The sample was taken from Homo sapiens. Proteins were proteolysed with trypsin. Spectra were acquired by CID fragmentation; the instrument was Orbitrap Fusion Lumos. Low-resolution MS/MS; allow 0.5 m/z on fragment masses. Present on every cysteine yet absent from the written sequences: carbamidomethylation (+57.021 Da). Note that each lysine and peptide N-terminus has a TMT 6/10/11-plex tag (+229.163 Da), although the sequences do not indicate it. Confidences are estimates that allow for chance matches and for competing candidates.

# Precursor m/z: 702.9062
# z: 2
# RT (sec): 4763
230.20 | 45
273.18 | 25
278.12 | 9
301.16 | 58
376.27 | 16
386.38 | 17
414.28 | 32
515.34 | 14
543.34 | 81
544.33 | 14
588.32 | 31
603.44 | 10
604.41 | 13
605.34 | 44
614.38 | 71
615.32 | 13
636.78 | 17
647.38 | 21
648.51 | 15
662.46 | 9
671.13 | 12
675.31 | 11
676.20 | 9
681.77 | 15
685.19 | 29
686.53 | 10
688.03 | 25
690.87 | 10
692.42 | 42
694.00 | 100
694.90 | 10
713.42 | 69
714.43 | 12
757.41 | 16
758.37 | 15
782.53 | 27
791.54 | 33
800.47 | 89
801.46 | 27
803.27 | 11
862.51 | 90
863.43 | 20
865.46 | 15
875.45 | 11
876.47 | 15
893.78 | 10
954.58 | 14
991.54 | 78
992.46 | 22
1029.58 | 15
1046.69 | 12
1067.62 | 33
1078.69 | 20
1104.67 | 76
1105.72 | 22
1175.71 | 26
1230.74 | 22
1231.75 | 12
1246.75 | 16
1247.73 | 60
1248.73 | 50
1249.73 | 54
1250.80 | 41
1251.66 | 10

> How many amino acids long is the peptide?
11 residues in total.

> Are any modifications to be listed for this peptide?
No, there is none to report.

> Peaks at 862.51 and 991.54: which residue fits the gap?
Subtraction gives 129.03, which matches the residue mass of glutamate (E) (129.04).

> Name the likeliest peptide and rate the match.
* AIEAVSPGLYR	99%

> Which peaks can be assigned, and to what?
a1: 273.18
b1: 301.16
a2: 386.38
b2: 414.28
a3: 515.34
b3: 543.34
b3 iso1: 544.33
y5: 605.34
b4: 614.38
b4 iso1: 615.32
y6-NH3: 675.31
y6: 692.42
precursor-H2O^2: 694.00
b5: 713.42
b5 iso1: 714.43
b6-H2O: 782.53
y7: 791.54
b6: 800.47
b6 iso1: 801.46
y8: 862.51
y8 iso1: 863.43
b8: 954.58
y9: 991.54
y9 iso1: 992.46
b9: 1067.62
y10: 1104.67
y10 iso1: 1105.72
b10: 1230.74
b10 iso1: 1231.75